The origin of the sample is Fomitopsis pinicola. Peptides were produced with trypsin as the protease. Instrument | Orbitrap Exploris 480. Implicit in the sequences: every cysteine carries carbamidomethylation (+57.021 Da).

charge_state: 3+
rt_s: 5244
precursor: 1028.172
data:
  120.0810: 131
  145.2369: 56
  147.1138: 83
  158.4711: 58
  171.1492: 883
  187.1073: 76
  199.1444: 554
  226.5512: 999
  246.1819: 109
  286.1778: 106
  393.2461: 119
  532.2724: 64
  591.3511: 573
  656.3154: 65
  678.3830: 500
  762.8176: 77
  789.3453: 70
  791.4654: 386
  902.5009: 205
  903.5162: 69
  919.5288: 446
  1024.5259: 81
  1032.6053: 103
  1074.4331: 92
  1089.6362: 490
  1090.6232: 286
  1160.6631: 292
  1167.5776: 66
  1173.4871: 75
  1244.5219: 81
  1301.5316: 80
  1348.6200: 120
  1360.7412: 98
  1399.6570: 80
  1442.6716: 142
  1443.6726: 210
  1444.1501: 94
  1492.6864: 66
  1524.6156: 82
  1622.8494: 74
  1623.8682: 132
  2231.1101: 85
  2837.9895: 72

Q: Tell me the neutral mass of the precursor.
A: Multiplying (m/z − 1.00728) by 3 gives a neutral mass of 3081.494 Da.

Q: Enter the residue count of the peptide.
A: The peptide is 29 residues long.

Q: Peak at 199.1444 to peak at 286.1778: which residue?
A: They sit 87.0334 apart, and that matches serine (S) (residue mass 87.0320).

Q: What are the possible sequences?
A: VVSTDFTGNDHSSIFDAEAGIQLSPTFVK
ID confidence: near certain, 99%

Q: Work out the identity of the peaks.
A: 120.0810 imm(F); 147.1138 y1; 171.1492 a2; 187.1073 int(VS); 199.1444 b2; 246.1819 y2; 286.1778 b3; 393.2461 y3; 591.3511 y5; 678.3830 y6; 791.4654 y7; 902.5009 y8-NH3; 919.5288 y8; 1032.6053 y9; 1089.6362 y10; 1160.6631 y11; 1348.6200 y25(2+); 1360.7412 y13; 1442.6716 y27(2+); 1622.8494 y15

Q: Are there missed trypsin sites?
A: Count: 0.

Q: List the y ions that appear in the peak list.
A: y1, y2, y3, y5, y6, y7, y8, y9, y10, y11, y13, y15, y25 and y27.

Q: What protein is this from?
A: Glyceraldehyde-3-phosphate dehydrogenase (FOMPIDRAFT_1024445, S8FB90, Fomitopsis schrenkii), residues 280 to 308.